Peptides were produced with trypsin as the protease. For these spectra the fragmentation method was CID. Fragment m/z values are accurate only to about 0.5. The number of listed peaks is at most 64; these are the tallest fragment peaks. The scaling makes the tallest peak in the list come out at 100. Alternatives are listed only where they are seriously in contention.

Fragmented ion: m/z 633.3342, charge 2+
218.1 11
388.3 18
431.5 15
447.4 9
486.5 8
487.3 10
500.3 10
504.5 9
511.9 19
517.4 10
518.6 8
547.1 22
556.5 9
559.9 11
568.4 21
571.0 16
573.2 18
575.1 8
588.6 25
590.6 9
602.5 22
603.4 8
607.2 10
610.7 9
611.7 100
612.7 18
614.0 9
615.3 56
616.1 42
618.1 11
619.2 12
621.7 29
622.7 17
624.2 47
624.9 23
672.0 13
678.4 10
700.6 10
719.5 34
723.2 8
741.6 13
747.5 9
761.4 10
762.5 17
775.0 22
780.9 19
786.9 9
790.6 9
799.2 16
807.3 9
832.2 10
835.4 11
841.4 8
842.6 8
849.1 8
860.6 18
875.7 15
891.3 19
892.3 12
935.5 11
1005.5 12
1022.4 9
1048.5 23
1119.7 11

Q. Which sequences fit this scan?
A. (carb)-SIM(ox)GVMSLGIAK
P(correct): 0.85
Alternative assignments: other, probability 0.15

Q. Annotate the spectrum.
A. y2 218.1, y4 388.3, y10^2+ 511.9, b5 547.1, y11^2+ 568.4, prec-H2O^2+ 624.2, b6 678.4, y7 719.5, y9 875.7, b9 935.5, y10 1022.4, b10 1048.5, b11 1119.7

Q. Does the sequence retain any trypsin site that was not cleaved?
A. It has none.